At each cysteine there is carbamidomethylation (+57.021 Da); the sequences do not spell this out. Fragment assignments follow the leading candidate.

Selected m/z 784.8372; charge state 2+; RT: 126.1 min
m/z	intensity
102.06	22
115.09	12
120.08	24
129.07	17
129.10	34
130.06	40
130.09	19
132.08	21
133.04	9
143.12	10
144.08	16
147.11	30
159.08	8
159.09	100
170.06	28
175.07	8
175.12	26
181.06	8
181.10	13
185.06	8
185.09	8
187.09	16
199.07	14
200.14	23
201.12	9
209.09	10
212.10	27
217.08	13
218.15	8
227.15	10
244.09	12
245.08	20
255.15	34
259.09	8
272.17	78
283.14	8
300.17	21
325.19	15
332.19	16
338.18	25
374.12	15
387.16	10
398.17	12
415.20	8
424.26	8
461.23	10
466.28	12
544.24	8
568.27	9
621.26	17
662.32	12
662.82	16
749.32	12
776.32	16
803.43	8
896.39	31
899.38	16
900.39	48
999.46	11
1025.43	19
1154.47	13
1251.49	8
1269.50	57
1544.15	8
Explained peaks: 147.11 = y1 +K | 218.15 = y2 +A | 332.19 = y3 +N | 461.23 = y4 +E | 621.26 = y5 +C | 749.32 = y6 +Q | 896.39 = y7 +F | 1025.43 = y8 +E | 1154.47 = y9 +E | 1269.50 = y10 +D | 300.17 = b2 +WL | 415.20 = b3 +D | 544.24 = b4 +E | 129.10 = y1-H2O | 130.09 = y1-NH3 | 201.12 = y2-NH3 | 1251.49 = y10-H2O | 272.17 = a2 | 776.32 = p-NH3++ | 217.08 = int DE-CO | 244.09 = int EN | 245.08 = int DE | 259.09 = int EE | 374.12 = int DEE | 102.06 = imm(E) | 120.08 = imm(F) | 133.04 = imm(C(cam)) | 159.09 = imm(W)
Possible peptides: {"WLDEEFQCENAK": 0.99}
Mods: only the fixed ones
Theoretical neutral mass: 1567.6613 Da
Mass error: -0.9 ppm
Backbone bonds with an ion: 10 of 11
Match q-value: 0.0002
Protein match: NUC domain-containing protein (Bm1593, A0A4E9FR75)
Measured neutral mass: 1567.660 Da

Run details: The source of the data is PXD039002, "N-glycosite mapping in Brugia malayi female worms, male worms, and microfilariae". Biological source: Brugia malayi. The sample: material: whole worms; time: adult male; treatment: PNGase F deglycosylation in 18O water; extract: total tryptic peptides (no enrichment). Peptides were produced with trypsin as the protease. Instrument = Q Exactive.